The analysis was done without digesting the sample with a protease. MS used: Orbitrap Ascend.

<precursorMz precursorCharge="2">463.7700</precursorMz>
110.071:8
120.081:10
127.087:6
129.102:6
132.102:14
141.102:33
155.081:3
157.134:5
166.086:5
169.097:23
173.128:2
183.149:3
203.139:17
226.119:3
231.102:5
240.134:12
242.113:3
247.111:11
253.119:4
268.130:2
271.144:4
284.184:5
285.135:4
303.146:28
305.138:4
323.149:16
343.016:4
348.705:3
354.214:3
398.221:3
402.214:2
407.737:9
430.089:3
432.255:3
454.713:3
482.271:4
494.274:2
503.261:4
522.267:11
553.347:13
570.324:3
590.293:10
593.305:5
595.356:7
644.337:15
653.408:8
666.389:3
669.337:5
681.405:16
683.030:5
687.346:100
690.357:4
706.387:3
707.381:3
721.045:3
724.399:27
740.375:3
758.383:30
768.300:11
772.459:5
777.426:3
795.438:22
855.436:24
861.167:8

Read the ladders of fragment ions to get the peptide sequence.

Neutral precursor mass: 925.525 Da, from m/z 463.7700 at charge 2+.

The y series goes from the C-terminus, and its starting value is water plus a proton (19.018):
y1 132.102: +113.084 = L/I
y2 203.139: +71.037 = A
y? 772.459: +569.320 = unidentified residues
Final y -> MH+: 154.07 = a gap consistent with G + P

b series, read from the N-terminus, starting from a proton (1.007):
b2 155.081: +154.074 = a gap consistent with G + P
b3 226.119: +71.038 = A
b4 354.214: +128.095 = K
b5 482.271: +128.057 = Q
b6 595.356: +113.085 = L/I
b7 724.399: +129.043 = E
b8 795.438: +71.039 = A
Spacing between the final b ion and MH+ minus water: 113.08 = L/I

These steps get as far as <gap 154.074>AKQLEAL, leaving the gaps open. Leu and Ile weigh the same, so both are written L.

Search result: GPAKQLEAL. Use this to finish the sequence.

The gap of 154.074 is GP, calculated 154.074.
Peptide mass: 925.523 Da (calculated).

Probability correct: 99%
Peak labels: 724.399 b7; 169.097 b4-NH3++; 795.438 b8; 203.139 y2; 132.102 y1; 595.356 b6; 127.087 a2; 772.459 y7; 482.271 b5; 777.426 b8-H2O; 398.221 b8++; 706.387 b7-H2O; 226.119 b3; 155.081 b2; 354.214 b4
Probably co-isolated: APAPSTVHF (2+), giving 166.086 y1; 240.134 b3; 303.146 y2; 402.214 y3; 503.261 y4; 590.293 y5; 687.346 y6; 758.383 y7; 855.436 y8